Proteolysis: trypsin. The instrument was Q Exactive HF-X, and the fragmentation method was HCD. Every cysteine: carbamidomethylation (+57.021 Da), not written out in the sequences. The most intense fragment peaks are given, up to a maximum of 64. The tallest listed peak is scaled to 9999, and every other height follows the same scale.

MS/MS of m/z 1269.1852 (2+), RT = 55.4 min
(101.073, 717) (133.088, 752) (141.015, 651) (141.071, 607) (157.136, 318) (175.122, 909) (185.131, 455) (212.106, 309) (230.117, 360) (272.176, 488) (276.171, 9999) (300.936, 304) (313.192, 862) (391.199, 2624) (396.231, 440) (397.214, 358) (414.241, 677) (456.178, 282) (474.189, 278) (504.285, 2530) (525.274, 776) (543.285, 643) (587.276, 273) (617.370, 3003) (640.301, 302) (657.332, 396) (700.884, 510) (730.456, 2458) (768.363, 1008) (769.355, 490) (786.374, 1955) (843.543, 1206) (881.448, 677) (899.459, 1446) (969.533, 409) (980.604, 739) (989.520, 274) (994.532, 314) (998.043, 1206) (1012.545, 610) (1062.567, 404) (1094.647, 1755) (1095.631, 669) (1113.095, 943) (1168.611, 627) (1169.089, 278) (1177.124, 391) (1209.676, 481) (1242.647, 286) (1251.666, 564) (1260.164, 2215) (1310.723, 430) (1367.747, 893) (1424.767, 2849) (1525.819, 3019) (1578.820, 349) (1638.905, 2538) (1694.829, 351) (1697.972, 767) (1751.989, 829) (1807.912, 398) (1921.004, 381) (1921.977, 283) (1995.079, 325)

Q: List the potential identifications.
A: ALQTEGGEILTGGTDNHLLLLDTR
How sure: 99%
Alternative assignments: none close

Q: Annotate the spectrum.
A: y1 at 175.122, y2 at 276.171, y3 at 391.199, y4 at 504.285, y5 at 617.370, y6 at 730.456, y7 at 843.543, y8 at 980.604, y9 at 1094.647, y10 at 1209.676, y11 at 1310.723, y12 at 1367.747, y13 at 1424.767, y14 at 1525.819, y15 at 1638.905, y16 at 1751.989, y18++ at 969.533, y19 at 1995.079, y19++ at 998.043, y20++ at 1062.567, y21++ at 1113.095, y22++ at 1177.124, b2 at 185.131, b3 at 313.192, b4 at 414.241, b5 at 543.285, b7 at 657.332, b8 at 786.374, b9 at 899.459, b10 at 1012.545, b17 at 1694.829, b18 at 1807.912, b19 at 1921.004, y22-NH3++ at 1168.611, b4-H2O at 396.231, b4-NH3 at 397.214, b5-H2O at 525.274, b7-NH3 at 640.301, b8-H2O at 768.363, b8-NH3 at 769.355, b9-H2O at 881.448, b10-H2O at 994.532, a2 at 157.136, int(QT-H2O) at 212.106, int(QT) at 230.117, imm Q at 101.073

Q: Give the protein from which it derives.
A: Serine hydroxymethyltransferase (glyA, A0A1D2KDI9, Brochothrix thermosphacta), residues 295 to 318.